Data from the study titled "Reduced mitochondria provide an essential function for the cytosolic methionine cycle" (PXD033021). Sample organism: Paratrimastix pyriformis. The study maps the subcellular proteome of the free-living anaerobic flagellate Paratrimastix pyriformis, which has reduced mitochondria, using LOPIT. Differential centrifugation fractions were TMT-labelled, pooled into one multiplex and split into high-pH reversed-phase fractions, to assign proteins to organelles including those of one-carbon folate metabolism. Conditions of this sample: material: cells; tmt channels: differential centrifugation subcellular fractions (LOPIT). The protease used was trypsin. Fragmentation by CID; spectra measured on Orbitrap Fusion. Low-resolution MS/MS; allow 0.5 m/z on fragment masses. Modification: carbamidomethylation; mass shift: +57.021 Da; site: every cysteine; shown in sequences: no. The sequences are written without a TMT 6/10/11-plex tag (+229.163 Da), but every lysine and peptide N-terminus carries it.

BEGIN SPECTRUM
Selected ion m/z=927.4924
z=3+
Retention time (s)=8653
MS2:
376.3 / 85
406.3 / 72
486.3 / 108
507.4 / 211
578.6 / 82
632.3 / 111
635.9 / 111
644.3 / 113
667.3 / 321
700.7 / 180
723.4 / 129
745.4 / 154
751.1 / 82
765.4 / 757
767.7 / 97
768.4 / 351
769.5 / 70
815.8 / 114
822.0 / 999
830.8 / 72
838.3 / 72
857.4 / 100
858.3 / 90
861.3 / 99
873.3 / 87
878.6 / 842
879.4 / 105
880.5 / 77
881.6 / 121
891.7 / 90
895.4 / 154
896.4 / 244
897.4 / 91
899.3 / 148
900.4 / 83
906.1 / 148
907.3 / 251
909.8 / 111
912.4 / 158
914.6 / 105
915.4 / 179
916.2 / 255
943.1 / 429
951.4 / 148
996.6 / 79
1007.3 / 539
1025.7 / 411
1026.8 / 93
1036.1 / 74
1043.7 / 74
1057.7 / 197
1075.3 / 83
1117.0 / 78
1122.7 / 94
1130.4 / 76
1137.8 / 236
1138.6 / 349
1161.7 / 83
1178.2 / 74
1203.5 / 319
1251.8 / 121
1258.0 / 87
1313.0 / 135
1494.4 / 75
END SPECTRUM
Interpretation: DREVTEQSLLELLEQTCMK 99%
Mods: only the fixed ones
Mass error: +1.9 ppm
Taxon: Paratrimastix pyriformis
Observed mass: 2779.455 Da
Fragment assignments: 376.3 y1; 507.4 y2; 644.3 b9++; 667.3 y3; 700.7 b10++; 765.4 b11++; 768.4 y4; 769.5 y4 13C; 822.0 b12++; 878.6 b13++; 896.4 y5; 897.4 y5 13C; 943.1 b14++; 1007.3 b15++; 1025.7 y6; 1057.7 b16++; 1137.8 b17++; 1138.6 y7; 1203.5 b18++; 1251.8 y8